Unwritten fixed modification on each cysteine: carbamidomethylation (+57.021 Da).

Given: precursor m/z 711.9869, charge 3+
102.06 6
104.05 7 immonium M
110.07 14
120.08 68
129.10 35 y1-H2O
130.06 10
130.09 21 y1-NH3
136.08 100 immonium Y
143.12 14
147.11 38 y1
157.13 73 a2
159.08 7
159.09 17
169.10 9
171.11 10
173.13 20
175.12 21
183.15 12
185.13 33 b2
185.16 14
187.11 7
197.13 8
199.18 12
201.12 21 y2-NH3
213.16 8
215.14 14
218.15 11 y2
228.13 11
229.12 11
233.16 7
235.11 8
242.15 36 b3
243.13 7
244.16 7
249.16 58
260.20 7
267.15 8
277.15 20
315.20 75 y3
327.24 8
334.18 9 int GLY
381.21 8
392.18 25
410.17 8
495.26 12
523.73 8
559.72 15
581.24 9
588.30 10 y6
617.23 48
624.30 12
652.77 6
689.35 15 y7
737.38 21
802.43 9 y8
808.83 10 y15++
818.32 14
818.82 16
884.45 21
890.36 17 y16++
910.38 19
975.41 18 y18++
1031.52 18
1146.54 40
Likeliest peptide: ALGLYMNMADDVLTTGDPAK with a calcium ion in place of two protons (+37.947 Da); the site is not settled
Probability correct: 90%
Observed mass: 2132.939 Da

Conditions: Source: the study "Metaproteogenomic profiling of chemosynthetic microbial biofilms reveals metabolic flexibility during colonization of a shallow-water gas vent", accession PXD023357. Recorded for this sample: organism: microbial mat metagenome (Epsilon- and Gammaproteobacteria); material: filamentous microbial biofilm; setting: shallow-water marine gas vent, about 3 m depth; extract: total protein, Laemmli buffer and urea, in-gel trypsin digest; method: label-free nanoLC-MS/MS, C18, Q Exactive HF, data-dependent acquisition. For digestion, trypsin was used.